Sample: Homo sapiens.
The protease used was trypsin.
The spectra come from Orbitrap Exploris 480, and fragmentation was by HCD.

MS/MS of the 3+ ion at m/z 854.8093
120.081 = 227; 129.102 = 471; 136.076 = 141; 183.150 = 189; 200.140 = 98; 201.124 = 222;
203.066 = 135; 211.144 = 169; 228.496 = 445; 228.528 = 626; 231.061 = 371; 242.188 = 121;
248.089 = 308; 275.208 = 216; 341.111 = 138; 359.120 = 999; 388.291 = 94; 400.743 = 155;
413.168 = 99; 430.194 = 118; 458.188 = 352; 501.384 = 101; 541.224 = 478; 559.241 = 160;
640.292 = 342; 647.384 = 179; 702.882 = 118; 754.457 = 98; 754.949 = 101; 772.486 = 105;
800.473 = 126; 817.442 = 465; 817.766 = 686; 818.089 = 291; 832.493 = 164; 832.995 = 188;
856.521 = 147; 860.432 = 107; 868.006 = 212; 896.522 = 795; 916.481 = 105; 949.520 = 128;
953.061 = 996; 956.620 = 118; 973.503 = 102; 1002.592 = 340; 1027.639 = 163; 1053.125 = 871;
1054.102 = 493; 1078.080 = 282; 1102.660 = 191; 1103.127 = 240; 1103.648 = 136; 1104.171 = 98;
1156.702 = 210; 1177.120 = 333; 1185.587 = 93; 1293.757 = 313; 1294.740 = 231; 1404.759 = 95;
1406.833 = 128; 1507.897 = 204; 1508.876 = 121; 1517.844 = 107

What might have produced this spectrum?
DDQVTVIGAGVTLHEALAAAELLKK
Posterior probability: 0.99
Lower-ranked matches: -

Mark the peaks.
275.208 [y2], 388.291 [y3], 501.384 [y4], 772.486 [y7], 956.620 [y9], 1027.639 [y10], 1156.702 [y11], 1293.757 [y12], 647.384 [y12++], 1406.833 [y13], 1507.897 [y14], 754.457 [y14++], 832.493 [y16++], 868.006 [y17++], 896.522 [y18++], 953.061 [y19++], 1002.592 [y20++], 1053.125 [y21++], 1102.660 [y22++], 231.061 [b2], 359.120 [b3], 458.188 [b4], 559.241 [b5], 860.432 [b17++], 129.102 [y1-H2O], 341.111 [b3-H2O], 541.224 [b5-H2O], 640.292 [b6-H2O], 203.066 [a2], 430.194 [a4], 201.124 [internal VT], 242.188 [internal LK], 832.995 [y16++ iso1]

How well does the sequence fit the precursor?
The calculated value is m/z 854.8094, and the resulting error is -0.2 ppm.

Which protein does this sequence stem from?
Transketolase (TKT, P29401), residues 500 to 524.

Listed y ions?
y2, y3, y4, y7, y9, y10, y11, y12, y13, y14, y16, y17, y18, y19, y20, y21 and y22.

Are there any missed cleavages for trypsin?
1 found, after K24.